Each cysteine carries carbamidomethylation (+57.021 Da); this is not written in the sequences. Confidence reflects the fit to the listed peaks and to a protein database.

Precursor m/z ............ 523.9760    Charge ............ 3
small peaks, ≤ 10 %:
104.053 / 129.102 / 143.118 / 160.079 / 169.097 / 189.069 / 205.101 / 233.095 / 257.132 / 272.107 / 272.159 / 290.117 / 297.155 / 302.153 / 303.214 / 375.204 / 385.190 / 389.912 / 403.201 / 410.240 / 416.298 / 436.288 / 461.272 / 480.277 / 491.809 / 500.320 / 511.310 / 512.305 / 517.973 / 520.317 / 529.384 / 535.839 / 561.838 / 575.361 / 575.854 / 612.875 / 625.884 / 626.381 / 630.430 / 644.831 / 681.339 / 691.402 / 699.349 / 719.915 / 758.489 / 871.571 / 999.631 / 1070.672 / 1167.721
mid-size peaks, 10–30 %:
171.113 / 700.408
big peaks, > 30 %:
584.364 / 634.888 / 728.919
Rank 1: LGMTPAQIQTLLRK, 0.99
Modifications: none
Chemical formula: C69H124N20O19S
Calculated monoisotopic mass: 1568.9072 Da
Ion assignments:
imm(M)	104.053
y1-H2O	129.102
a2	143.118
int(PA)	169.097
b2	171.113
int(GM)	189.069
int(MT-CO)	205.101
int(MT)	233.095
int(GMT-H2O)	272.107
int(GMT)	290.117
int(PAQ)	297.155
b3	302.153
y2	303.214
a4	375.204
b4-H2O	385.190
b4	403.201
int(PAQI)	410.240
y3	416.298
y7++	436.288
y8-NH3++	491.809
y8++	500.320
precursor-H2O+++	517.973
y4	529.384
y9++	535.839
y10-H2O++	575.361
y10-NH3++	575.854
y10++	584.364
y11-H2O++	625.884
y11-NH3++	626.381
y5	630.430
y11++	634.888
b7-H2O	681.339
y12-H2O++	691.402
b7	699.349
y12++	700.408
y13-H2O++	719.915
y13++	728.919
y6	758.489
y7	871.571
y8	999.631
y9	1070.672
y10	1167.721

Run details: Recorded for this sample: run type: standard. Fragmentation | HCD. No biological sample was used; the peptides were synthesised.